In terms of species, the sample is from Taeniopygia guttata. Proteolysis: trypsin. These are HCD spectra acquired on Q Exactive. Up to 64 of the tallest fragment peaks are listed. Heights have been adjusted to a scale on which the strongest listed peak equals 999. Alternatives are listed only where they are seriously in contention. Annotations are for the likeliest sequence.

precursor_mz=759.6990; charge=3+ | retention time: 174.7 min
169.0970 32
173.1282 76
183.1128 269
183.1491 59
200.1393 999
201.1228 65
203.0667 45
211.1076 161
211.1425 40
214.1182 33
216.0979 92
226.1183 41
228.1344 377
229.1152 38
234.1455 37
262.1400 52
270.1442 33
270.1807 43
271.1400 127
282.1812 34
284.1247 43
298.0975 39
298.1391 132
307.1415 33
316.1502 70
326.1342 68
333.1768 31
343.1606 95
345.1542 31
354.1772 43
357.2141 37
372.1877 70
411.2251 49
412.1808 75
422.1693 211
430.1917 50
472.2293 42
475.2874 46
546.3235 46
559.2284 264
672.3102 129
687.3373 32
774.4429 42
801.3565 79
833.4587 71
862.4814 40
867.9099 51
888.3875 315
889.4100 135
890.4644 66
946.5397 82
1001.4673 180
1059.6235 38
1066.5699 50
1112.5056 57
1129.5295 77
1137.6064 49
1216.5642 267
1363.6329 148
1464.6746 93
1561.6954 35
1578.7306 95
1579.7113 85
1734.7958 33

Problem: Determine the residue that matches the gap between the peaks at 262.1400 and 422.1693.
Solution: Peak-to-peak difference 160.0293; matches cysteine (C) with carbamidomethylation, residue mass 160.0306.

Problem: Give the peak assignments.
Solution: 262.1400 y2 +DK; 422.1693 y3 +C(cam); 559.2284 y4 +H; 672.3102 y5 +L; 801.3565 y6 +E; 888.3875 y7 +S; 1001.4673 y8 +L; 1129.5295 y9 +Q; 1216.5642 y10 +S; 1363.6329 y11 +F; 1464.6746 y12 +T; 1578.7306 y13 +N; 1734.7958 y14 +K(fo); 867.9099 y14^2; 228.1344 b2 +NL; 343.1606 b3 +D; 430.1917 b4 +S; 1112.5056 y9-NH3; 1561.6954 y13-NH3; 211.1076 b2-NH3; 326.1342 b3-NH3; 412.1808 b4-H2O; 200.1393 a2; 173.1282 internal SI-CO; 183.1128 internal SI-H2O; 201.1228 internal SI; 203.0667 internal DS; 216.0979 internal NT; 270.1807 internal IK(fo); 271.1400 internal K(fo)N; 298.0975 internal HC(cam); 298.1391 internal LDS-H2O; 316.1502 internal LDS; 354.1772 internal K(fo)NT-H2O; 357.2141 internal SIK(fo); 372.1877 internal K(fo)NT

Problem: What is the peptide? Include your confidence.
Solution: NLDSIK(fo)NTFSQLSELHC(cam)DK (confidence 90%)

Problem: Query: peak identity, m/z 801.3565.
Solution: That peak, m/z 801.3565, is y6: the last 6 residues (ELHCDK), charge 1+.

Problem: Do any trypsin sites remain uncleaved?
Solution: No.

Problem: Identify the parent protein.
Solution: Hemoglobin subunit beta (LOC100222646, A0A674HT86), residues 237 to 255; number of other genes with the same peptide: 2.